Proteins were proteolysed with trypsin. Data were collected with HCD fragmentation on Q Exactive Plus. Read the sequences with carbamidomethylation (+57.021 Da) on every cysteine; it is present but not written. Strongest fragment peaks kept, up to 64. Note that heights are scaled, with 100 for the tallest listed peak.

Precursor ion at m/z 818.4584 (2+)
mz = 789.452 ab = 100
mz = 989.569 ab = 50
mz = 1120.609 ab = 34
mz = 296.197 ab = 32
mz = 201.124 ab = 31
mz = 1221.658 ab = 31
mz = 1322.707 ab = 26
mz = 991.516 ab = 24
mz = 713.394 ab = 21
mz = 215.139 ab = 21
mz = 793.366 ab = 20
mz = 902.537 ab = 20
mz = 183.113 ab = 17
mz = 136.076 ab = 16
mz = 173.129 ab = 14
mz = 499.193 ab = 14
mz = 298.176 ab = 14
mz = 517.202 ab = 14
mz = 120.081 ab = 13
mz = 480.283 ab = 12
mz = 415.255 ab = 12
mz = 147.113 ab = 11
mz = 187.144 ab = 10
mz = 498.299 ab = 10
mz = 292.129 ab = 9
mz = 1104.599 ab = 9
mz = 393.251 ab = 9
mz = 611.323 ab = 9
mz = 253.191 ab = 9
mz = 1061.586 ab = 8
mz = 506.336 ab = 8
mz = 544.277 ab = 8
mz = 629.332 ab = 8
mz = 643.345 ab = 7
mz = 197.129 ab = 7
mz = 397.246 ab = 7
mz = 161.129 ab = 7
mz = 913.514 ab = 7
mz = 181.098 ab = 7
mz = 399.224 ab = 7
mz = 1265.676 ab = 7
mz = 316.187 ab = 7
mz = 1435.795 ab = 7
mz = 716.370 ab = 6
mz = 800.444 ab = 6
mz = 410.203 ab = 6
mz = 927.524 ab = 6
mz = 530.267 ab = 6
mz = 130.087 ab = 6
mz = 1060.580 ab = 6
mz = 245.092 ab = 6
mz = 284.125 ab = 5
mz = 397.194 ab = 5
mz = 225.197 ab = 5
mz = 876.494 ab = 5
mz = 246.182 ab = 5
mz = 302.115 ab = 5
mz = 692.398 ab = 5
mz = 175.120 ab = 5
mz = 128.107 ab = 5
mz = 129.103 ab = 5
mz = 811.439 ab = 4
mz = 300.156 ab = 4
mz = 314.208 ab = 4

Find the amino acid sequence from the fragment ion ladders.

The precursor m/z of 818.4584 at charge 2+ translates to a neutral mass of 1634.902 Da.

Reading from the C-terminal end, the y series starts at water plus a proton (19.018):
y1 147.113: +128.095 = K
y2 246.182: +99.069 = V
y3 393.251: +147.069 = F
y4 506.336: +113.085 = L/I
y ion 692.398: +186.062 = a gap that could be W, or A + D, or E + G
y ion 789.452: +97.054 = P
y ion 902.537: +113.085 = L/I
y ion 989.569: +87.032 = S
y ion 1120.609: +131.040 = M
y ion 1221.658: +101.049 = T
y ion 1322.707: +101.049 = T
y ion 1435.795: +113.088 = L/I
Difference between MH+ and the last y ion: 200.11 = a gap that could be L/I + S, or T + V

The b series is read from the N-terminus and starts from a proton (1.007):
b2 201.124: +200.117 = a gap that could be L/I + S, or T + V
b3 314.208: +113.084 = L/I
b4 415.255: +101.047 = T

Sequence with mass gaps: [200.117 Da]LTTMSLP[186.062 Da]LFVK. L = Leu or Ile.

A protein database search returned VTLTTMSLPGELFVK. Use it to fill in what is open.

200.117 Da is VT, whose residues add up to 200.116.
186.062 Da is GE, whose residues add up to 186.064.
Calculated mass 1634.895 Da; observed 1634.902 Da.

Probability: 99%
What each peak is:
120.08	Imm-F
129.10	y1-H2O
130.09	y1-NH3
147.11	y1
173.13	a2
183.11	b2-H2O
187.14	internal TL-CO
197.13	internal TL-H2O
201.12	b2
215.14	internal TL
246.18	y2
284.13	internal PGE
296.20	b3-H2O
298.18	internal SLP
300.16	internal GEL
314.21	b3
316.19	internal TLT
393.25	y3
397.25	b4-H2O
415.26	b4
506.34	y4
544.28	internal PGELF
629.33	b6-H2O
643.35	internal PGELFV
692.40	y6
716.37	b7-H2O
789.45	y7
902.54	y8
989.57	y9
1120.61	y10
1221.66	y11
1322.71	y12
1435.80	y13